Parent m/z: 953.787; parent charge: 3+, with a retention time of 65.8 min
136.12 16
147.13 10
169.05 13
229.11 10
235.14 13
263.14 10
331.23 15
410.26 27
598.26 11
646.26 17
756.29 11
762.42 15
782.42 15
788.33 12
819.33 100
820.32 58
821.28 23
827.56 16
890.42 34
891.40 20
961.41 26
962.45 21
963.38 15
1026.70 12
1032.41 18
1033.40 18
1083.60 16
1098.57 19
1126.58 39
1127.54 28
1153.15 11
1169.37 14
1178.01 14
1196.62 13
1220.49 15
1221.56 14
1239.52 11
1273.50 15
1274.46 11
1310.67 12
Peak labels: 147.13 y1 +K; 646.26 y5; 1126.58 y9; 1273.50 y10 +F; 756.29 b7; 827.56 b8 +A; 1083.60 b10 +QQ; 1196.62 b11 +L; 1310.67 b12 +N; 1098.57 b19-H2O(2+); 331.23 a4; 136.12 imm(Y); 1127.54 y9 iso1; 1274.46 y10 iso1
Top hit: STIGRQLAQQLNM[+15.9949]EFYDSDQEIEK [0.90]
Formula: C121H191N33O45S; Calculated mass: 2858.3393 Da; Matched intensity: 30%; Bond coverage: 9 of 23; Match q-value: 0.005; Precursor neutral mass: 2858.339 Da; Stretches of unproven order: S1-L7, M13-E14, Y16-D19, Q20-E23

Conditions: For digestion, trypsin was used. The peptide ions were fragmented by HCD; the mass spectrometer was Orbitrap Fusion. Fragments were measured at unit resolution, so match them within 0.5 m/z.